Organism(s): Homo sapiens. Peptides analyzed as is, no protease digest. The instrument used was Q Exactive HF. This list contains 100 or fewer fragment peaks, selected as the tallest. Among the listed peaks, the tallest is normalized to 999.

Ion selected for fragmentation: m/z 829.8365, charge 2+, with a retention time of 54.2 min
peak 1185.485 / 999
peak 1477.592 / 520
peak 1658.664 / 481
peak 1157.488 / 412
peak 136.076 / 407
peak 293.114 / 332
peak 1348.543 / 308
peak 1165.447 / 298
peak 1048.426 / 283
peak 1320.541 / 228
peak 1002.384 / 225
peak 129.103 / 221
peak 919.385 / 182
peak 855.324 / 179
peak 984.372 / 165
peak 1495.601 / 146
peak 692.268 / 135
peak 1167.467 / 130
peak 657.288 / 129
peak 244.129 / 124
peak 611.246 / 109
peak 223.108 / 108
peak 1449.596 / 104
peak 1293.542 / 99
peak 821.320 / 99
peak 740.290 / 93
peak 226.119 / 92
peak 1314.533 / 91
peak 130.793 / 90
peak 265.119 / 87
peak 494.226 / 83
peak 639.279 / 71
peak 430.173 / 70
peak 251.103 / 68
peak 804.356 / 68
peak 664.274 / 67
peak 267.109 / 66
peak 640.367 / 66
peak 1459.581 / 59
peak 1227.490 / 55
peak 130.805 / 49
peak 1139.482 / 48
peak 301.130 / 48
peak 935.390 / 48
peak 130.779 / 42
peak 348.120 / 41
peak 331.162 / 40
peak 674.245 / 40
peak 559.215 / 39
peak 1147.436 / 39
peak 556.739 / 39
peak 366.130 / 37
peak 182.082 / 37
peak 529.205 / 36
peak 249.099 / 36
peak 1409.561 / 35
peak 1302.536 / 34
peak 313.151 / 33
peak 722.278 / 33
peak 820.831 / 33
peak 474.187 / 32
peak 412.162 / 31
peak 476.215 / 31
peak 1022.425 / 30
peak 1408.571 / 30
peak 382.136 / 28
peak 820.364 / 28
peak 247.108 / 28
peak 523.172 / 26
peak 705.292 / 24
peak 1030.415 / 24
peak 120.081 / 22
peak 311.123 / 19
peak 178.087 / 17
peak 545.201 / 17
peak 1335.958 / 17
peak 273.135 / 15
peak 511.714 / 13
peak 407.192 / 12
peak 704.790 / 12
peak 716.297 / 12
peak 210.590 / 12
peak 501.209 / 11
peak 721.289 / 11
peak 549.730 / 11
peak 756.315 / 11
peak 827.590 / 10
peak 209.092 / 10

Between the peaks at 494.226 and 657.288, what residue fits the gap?
Measured gap 163.062 versus residue mass 163.063: a match to tyrosine (Y).

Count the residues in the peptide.
It has 12 residues.

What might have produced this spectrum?
YSDKYFDEHYEY 99%

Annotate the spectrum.
y1 at 182.08, y2 at 311.12, y3 at 474.19, y4 at 611.25, y5 at 740.29, y6 at 855.32, y7 at 1002.38, y8 at 1165.45, y9 at 1293.54, y10 at 1408.57, y10^2 at 704.79, y11 at 1495.60, b2 at 251.10, b3 at 366.13, b4 at 494.23, b5 at 657.29, b6 at 804.36, b7 at 919.39, b8 at 1048.43, b9 at 1185.49, b10 at 1348.54, b11 at 1477.59, y2-H2O at 293.11, y5-H2O at 722.28, y7-H2O at 984.37, y8-H2O at 1147.44, b3-H2O at 348.12, b4-H2O at 476.22, b5-H2O at 639.28, b8-H2O at 1030.42, b9-H2O at 1167.47, b11-H2O at 1459.58, a2 at 223.11, a9 at 1157.49, a11 at 1449.60, prec-H2O^2 at 820.83, prec-NH3^2 at 821.32, prec at 1658.66, internal-DK at 244.13, internal-EH-H2O at 249.10, internal-EH at 267.11, internal-HY-CO at 273.14, internal-HY at 301.13, internal-SDK-H2O at 313.15, internal-SDK at 331.16, internal-DEH at 382.14, internal-DKY at 407.19, internal-EHY-H2O at 412.16, internal-EHY at 430.17, internal-FDEH at 529.21, internal-DEHY at 545.20, internal-EHYE at 559.22, imm. F at 120.08, imm. Y at 136.08

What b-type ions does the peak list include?
b2, b3, b4, b5, b6, b7, b8, b9, b10 and b11.

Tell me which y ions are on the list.
y1, y2, y3, y4, y5, y6, y7, y8, y9, y10 and y11.

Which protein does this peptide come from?
Cyclin-dependent kinases regulatory subunit 2 (CKS2, P33552), residues 8 to 19.

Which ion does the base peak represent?
That peak, m/z 1185.485, is b9: the first 9 residues (YSDKYFDEH), charge 1+.